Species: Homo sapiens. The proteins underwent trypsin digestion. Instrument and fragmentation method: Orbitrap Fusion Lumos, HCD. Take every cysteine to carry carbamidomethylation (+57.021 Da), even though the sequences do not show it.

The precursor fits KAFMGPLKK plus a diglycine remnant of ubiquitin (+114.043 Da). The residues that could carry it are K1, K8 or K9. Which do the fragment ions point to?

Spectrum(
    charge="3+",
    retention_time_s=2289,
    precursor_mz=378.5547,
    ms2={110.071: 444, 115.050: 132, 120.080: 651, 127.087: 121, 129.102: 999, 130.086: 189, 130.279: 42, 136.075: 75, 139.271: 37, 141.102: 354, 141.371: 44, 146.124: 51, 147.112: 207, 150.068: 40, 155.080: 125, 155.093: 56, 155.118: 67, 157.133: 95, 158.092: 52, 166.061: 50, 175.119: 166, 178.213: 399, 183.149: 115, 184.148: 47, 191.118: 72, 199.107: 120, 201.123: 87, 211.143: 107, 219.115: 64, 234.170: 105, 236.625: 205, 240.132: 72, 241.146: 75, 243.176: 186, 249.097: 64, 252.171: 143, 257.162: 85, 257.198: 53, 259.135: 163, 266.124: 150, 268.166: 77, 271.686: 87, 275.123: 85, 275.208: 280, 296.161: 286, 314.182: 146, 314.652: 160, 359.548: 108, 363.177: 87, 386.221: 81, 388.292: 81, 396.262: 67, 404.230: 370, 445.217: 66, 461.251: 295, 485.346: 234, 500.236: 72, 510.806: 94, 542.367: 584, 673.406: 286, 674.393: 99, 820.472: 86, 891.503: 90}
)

The site of modification is K1; the peptide is K[GG]AFMGPLKK. b3 at 461.251, y5 at 542.367 and y6 at 673.406 can be matched with the modification on K1, but not with it on K8. Take b3 at 461.251, y5 at 542.367 and y6 at 673.406: this evidence fits K1 and not K9.

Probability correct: 0.99
Annotation: 120.08 imm F | 129.10 y1-H2O | 130.09 y1-NH3 | 147.11 y1 | 243.18 y4(2+) | 257.20 y2-H2O | 268.17 GPL internal | 271.69 y5(2+) | 275.21 y2 | 314.18 b2 | 388.29 y3 | 396.26 GPLK internal | 461.25 b3 | 485.35 y4 | 542.37 y5 | 673.41 y6 | 820.47 y7 | 891.50 y8